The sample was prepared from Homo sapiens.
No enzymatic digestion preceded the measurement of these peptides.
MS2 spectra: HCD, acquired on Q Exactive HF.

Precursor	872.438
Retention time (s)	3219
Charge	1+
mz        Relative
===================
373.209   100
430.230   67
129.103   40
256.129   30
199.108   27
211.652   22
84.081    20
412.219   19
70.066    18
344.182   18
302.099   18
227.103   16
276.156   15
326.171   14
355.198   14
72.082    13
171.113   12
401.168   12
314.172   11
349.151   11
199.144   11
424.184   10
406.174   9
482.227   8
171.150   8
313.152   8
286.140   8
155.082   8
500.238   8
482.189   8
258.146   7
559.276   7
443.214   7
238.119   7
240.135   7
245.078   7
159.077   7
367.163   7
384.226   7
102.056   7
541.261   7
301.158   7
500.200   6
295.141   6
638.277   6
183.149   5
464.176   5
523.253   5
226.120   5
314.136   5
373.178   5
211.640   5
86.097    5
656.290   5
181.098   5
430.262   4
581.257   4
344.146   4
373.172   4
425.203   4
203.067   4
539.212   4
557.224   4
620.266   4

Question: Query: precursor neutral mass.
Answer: With 1.00728 as the proton mass, (m/z − 1.00728) × 1 = 871.431 Da.

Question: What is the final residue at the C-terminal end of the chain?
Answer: V, valine.

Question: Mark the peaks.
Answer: 276.156 [y3], 373.209 [y4], 430.230 [y5], 559.276 [y6], 199.144 [b2], 314.172 [b3], 443.214 [b4], 500.238 [b5], 258.146 [y3-H2O], 355.198 [y4-H2O], 412.219 [y5-H2O], 541.261 [y6-H2O], 656.290 [y7-H2O], 425.203 [b4-H2O], 482.227 [b5-H2O], 171.150 [a2], 155.082 [int. GP], 159.077 [int. TG], 171.113 [int. PT-CO], 181.098 [int. PT-H2O], 199.108 [int. PT], 238.119 [int. GPT-H2O], 245.078 [int. DE], 256.129 [int. GPT], 302.099 [int. DEG], 313.152 [int. GPTG], 344.146 [int. VDE], 401.168 [int. VDEG], 70.066 [imm P], 72.082 [imm V], 102.056 [imm E]

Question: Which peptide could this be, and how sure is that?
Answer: VVDEGPTGV, 99%

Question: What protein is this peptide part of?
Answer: Monocarboxylate transporter 4 (SLC16A3, O15427), residues 5 to 13.